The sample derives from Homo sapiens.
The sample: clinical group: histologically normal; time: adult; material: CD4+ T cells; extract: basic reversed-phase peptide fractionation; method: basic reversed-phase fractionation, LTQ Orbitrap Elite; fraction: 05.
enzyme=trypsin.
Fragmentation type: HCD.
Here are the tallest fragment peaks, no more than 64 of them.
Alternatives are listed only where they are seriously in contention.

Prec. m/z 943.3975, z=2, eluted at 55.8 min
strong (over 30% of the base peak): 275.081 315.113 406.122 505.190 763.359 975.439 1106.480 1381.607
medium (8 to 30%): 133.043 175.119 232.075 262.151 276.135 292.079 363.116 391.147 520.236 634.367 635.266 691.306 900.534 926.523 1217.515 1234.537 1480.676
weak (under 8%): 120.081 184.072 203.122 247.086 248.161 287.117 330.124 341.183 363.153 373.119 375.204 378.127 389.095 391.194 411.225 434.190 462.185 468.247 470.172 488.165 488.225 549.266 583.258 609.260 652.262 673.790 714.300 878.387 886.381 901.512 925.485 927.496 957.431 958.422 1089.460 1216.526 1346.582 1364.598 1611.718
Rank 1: (carb)-AC(cam)MVFQMPDKDEESR
Confidence in the match: 99%
Calculated mass: 1884.7805 Da; Cleavages seen: 14 of 14; Protein match: Antiviral innate immune response receptor RIG-I (RIGI, O95786); Protein positions: 519-533
Peak assignments: 120.08 -> immonium F | 133.04 -> immonium C(cam) | 175.12 -> y1 | 247.09 -> a2 | 262.15 -> y2 | 275.08 -> b2 | 276.14 -> int(FQ) | 292.08 -> int(C(cam)M) | 341.18 -> int(PDK) | 375.20 -> int(VFQ) | 378.13 -> a3 | 391.15 -> int(C(cam)MV) | 391.19 -> y3 | 406.12 -> b3 | 488.23 -> y8^2 | 505.19 -> b4 | 520.24 -> y4 | 609.26 -> y10-17^2 | 635.27 -> y5 | 652.26 -> b5 | 691.31 -> y11^2 | 714.30 -> int(PDKDEE) | 763.36 -> y6 | 878.39 -> y7 | 886.38 -> y14^2 | 957.43 -> y8-18 | 975.44 -> y8 | 1089.46 -> y9-17 | 1106.48 -> y9 | 1216.53 -> y10-18 | 1217.52 -> y10-17 | 1234.54 -> y10 | 1381.61 -> y11 | 1480.68 -> y12 | 1611.72 -> y13